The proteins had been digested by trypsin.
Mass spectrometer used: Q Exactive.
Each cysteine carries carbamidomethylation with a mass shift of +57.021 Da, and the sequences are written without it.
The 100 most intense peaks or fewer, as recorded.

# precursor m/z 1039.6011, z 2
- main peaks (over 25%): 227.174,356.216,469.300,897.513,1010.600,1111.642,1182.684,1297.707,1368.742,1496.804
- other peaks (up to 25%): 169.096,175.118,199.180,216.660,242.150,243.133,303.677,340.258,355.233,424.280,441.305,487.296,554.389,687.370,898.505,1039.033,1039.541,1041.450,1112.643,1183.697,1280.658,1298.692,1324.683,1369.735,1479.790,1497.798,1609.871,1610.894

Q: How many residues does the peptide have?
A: 19 amino acid residues.

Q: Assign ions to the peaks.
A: [(175.12, "y1+"), (199.18, "a2+"), (227.17, "b2+"), (242.15, "int LQ"), (243.13, "int LE"), (355.23, "int LLQ"), (356.22, "b3+"), (441.31, "a4+"), (469.30, "b4+"), (487.30, "y4+"), (687.37, "y6+"), (897.51, "y8+"), (1010.60, "y9+"), (1111.64, "y10+"), (1112.64, "y10+ isotope"), (1182.68, "y11+"), (1183.70, "y11+ isotope"), (1297.71, "y12+"), (1368.74, "y13+"), (1369.74, "y13+ isotope"), (1479.79, "y14-NH3+"), (1496.80, "y14+"), (1497.80, "y14+ isotope"), (1609.87, "y15+")]

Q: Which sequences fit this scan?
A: LLELLQADATLPIAELAQR, high, 99%

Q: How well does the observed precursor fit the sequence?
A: m/z calculated: 1039.5964. Resulting error: +4.5 ppm.

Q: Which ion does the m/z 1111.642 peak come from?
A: The m/z 1111.642 peak is y10+, meaning the last 10 residues (TLPIAELAQR), charge 1+.

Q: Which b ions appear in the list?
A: b2, b3 and b4.